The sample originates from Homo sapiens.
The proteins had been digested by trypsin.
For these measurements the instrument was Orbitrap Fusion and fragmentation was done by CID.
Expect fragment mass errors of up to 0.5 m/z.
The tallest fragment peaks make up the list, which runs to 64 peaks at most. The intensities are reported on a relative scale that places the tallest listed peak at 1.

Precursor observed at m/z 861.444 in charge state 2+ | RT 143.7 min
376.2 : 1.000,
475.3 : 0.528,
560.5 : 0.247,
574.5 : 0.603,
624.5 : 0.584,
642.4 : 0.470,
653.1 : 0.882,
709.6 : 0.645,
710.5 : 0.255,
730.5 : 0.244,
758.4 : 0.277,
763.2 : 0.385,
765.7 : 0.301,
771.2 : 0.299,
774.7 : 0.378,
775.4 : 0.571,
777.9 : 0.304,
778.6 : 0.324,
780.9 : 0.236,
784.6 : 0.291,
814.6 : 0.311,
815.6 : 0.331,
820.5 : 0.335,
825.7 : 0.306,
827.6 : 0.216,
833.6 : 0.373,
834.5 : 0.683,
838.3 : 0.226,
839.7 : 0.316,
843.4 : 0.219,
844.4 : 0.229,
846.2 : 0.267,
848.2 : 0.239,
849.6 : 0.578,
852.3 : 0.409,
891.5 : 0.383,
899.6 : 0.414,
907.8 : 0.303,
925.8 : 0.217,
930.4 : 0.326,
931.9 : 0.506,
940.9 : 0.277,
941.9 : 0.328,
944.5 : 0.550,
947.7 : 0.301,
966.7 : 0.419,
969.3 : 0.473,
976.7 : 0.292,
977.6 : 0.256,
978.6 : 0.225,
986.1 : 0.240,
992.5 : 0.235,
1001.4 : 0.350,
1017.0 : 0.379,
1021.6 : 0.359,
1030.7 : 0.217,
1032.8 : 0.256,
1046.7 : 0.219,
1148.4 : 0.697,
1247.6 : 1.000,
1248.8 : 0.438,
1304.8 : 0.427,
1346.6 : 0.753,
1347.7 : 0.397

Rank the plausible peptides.
(ac)-MMLGPEGGEGFVVK(tmt)
Estimated confidence: 99%

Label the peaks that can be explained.
376.2 [y1+]; 475.3 [y2+ or b4+]; 574.5 [y3+]; 624.5 [y10++]; 653.1 [y11++]; 709.6 [y12++]; 758.4 [b7+]; 778.6 [y5+]; 852.3 [precursor-H2O++]; 907.8 [y6+]; 944.5 [b9+]; 1001.4 [b10+]; 1021.6 [y8+]; 1148.4 [b11+]; 1247.6 [y10+ or b12+]; 1304.8 [y11+]; 1346.6 [b13+]; 1347.7 [b13+ 13C]

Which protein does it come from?
Heterogeneous nuclear ribonucleoprotein F (HNRNPF, P52597), residues 1 to 14.

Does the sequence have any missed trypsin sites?
Zero missed sites.